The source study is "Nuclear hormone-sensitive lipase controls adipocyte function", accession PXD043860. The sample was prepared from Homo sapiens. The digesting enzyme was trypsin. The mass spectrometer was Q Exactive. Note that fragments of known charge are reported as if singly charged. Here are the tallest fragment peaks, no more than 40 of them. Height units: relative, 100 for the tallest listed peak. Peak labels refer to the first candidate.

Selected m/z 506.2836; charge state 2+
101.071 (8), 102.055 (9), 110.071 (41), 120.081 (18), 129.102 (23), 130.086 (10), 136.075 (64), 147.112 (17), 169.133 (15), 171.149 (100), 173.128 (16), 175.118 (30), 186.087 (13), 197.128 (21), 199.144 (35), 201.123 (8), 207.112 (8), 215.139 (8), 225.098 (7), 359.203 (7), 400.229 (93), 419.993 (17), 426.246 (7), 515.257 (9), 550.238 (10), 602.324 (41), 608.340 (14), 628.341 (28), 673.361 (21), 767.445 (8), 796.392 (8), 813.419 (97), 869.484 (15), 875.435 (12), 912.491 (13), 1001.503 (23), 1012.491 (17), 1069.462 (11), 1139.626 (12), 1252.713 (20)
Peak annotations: imm. Q 101.071; a2 171.149; y1 175.118; int. GQ 186.087; b2 199.144; y3 400.229; y4 515.257; y5 628.341; y7-NH3 796.392; y7 813.419; y8 912.491
Possible identities:
* VVGQLDPQR	0.99
PTMs: none | Calculated monoisotopic mass: 1010.5509 Da | Mass error: +1.7 ppm | Intensity explained: 46% | Cleavages seen: 6 of 8 | Protein: Glutaminyl-peptide cyclotransferase-like protein (QPCTL, Q9NXS2) | Location: 84-92 | Protein's organism: Homo sapiens